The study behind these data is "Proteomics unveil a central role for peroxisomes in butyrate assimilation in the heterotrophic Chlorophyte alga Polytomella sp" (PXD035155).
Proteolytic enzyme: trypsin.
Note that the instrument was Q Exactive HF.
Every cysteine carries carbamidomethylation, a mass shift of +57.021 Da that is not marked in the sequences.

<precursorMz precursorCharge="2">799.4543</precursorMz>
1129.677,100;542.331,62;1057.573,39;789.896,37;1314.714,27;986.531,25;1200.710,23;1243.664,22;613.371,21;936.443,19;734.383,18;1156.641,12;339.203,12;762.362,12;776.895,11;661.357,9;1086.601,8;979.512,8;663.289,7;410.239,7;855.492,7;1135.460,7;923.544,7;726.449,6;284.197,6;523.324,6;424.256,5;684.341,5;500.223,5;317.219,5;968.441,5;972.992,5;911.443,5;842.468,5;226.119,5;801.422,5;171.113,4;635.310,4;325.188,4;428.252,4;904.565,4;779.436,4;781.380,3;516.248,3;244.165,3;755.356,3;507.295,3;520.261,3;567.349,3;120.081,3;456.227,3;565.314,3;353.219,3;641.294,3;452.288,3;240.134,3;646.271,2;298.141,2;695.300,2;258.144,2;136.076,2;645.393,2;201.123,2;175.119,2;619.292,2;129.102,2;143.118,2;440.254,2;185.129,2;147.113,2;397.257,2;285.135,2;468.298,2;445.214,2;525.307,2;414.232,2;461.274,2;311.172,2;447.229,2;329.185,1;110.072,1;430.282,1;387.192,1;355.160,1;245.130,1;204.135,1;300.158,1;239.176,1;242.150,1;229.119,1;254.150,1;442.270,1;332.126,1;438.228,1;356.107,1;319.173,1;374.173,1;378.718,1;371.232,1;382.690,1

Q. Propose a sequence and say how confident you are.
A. VALASVAMELAPQLGK
How sure: confident, 99%

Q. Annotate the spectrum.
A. 129.102 y1-H2O, 143.118 a2, 147.113 y1, 171.113 b2, 204.135 y2, 240.134 internal ASV-H2O, 258.144 internal ASV, 284.197 b3, 317.219 y3, 329.185 internal ASVA, 332.126 internal AME, 339.203 internal PQL, 371.232 internal LASV, 374.173 internal MEL, 410.239 internal LAPQ, 424.256 b5-H2O, 428.252 y8²⁺, 442.270 b5, 445.214 internal AMEL, 523.324 b6-H2O, 525.307 y5-NH3, 542.331 y5, 613.371 y6, 726.449 y7, 855.492 y8, 986.531 y9, 1057.573 y10, 1156.641 y11, 1243.664 y12, 1314.714 y13